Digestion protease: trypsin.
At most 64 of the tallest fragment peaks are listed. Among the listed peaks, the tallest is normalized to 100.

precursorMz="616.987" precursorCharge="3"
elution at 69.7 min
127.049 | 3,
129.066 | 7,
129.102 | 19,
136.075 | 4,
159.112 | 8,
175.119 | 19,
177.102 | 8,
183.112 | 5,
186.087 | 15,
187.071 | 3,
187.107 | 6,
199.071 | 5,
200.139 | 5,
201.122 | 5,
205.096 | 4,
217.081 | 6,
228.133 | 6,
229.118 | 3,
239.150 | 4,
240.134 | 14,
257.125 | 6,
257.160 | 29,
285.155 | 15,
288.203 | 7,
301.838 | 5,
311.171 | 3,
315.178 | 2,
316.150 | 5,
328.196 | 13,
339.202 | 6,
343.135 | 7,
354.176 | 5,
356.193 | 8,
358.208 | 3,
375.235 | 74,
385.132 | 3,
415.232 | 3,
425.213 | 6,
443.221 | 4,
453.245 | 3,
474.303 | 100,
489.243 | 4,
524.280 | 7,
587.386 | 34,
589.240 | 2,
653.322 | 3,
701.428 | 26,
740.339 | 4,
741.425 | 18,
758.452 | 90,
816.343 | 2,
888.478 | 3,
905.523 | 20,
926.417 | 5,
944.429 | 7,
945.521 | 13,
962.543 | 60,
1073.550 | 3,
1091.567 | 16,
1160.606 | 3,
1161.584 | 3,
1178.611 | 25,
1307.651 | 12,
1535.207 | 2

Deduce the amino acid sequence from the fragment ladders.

The uncharged mass of the precursor at m/z 616.987 (3+) is 1847.939 Da.

From a start of water plus a proton (19.018), the y ions read from the C-terminal end:
y1 175.119: +156.101 = R
y2 288.203: +113.084 = L/I
y3 375.235: +87.032 = S
y4 474.303: +99.068 = V
y5 587.386: +113.083 = L/I
y6 701.428: +114.042 = N
y7 758.452: +57.024 = G
y8 905.523: +147.071 = F
y9 962.543: +57.020 = G
y11 1178.611: +216.068 = possibly D + T, or E + S (order not shown)
y12 1307.651: +129.040 = E
Subtract the last y ion from the whole peptide (MH+): 541.30 = a stretch of undetermined residues

b series, read from the N-terminus, starting from a proton (1.007):
b(n) 129.066: +128.059 = possibly Q, or A + G (order not shown)
b(n) 186.087: +57.021 = G
b(n) 285.155: +99.068 = V
b(n) 356.193: +71.038 = A
b(n) 443.221: +87.028 = S
b(n) 944.429: +501.208 = a stretch of undetermined residues

Joining the ladders at b 443.221 and y 1307.651: 99.08 = V

These steps get as far as [128.059 Da]GVASVE[216.068 Da]GFGNLVSLR, leaving the gaps open. Any L could be I.

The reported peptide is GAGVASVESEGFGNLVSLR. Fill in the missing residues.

Gap 128.059 -> GA (128.059)
Gap 216.068 -> SE (216.075)
Whole peptide: calculated 1847.938 Da, measured 1847.939.

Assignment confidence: near certain, 99%
Marked peaks: 474.303 = y4; 758.452 = y7; 375.235 = y3; 962.543 = y9; 587.386 = y5; 257.160 = a4; 701.428 = y6; 1178.611 = y11; 905.523 = y8; 175.119 = y1; 741.425 = y7-NH3; 285.155 = b4; 186.087 = b3; 328.196 = a5; 945.521 = y9-NH3; 1307.651 = y12; 159.112 = int. SV-CO; 356.193 = b5; 177.102 = int. GF-CO; 129.066 = b2; 944.429 = b11; 288.203 = y2; 524.280 = b7-H2O; 187.107 = int. SV; 425.213 = b6-H2O; 228.133 = int. NL; 217.081 = int. ES; 199.071 = int. ES-H2O; 316.150 = int. SVE; 183.112 = int. SL-H2O; 200.139 = int. NL-CO; 926.417 = b11-H2O; 201.122 = int. SL; 443.221 = b6; 205.096 = int. GF; 1161.584 = y11-NH3; 653.322 = b8-H2O; 229.118 = int. VE; 1160.606 = y11-H2O; 358.208 = y3-NH3; 415.232 = a6; 187.071 = int. EG